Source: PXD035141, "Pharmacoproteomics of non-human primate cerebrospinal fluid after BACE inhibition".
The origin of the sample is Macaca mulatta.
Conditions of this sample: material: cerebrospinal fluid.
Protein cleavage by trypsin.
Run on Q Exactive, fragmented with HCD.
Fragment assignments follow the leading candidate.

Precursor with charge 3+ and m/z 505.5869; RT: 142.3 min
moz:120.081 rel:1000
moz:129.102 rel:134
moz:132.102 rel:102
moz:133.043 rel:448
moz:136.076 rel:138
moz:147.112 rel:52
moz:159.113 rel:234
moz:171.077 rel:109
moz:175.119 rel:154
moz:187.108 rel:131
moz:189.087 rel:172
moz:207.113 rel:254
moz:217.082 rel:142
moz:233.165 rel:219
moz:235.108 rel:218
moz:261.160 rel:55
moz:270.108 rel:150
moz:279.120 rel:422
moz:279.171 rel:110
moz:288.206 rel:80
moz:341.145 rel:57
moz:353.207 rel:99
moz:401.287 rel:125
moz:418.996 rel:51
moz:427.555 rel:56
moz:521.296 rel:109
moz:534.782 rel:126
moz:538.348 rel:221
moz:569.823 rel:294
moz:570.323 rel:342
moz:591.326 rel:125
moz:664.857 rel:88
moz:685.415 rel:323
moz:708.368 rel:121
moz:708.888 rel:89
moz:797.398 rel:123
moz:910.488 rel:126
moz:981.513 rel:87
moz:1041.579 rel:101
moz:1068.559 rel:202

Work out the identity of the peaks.
120.08: immonium F; 133.04: immonium C(cam); 175.12: y1; 189.09: a2; 217.08: b2; 270.11: internal-PGD; 288.21: y2; 341.15: internal-PGDA; 401.29: y3; 521.30: y9^2; 538.35: y4; 569.82: y10^2; 570.32: y10^2 iso1; 685.42: y5; 1041.58: y9

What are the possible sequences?
TDC[Carbamidomethyl]PGDALFHLLR, probability 99%

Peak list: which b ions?
b2.

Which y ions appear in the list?
y1, y2, y3, y4, y5, y9 and y10.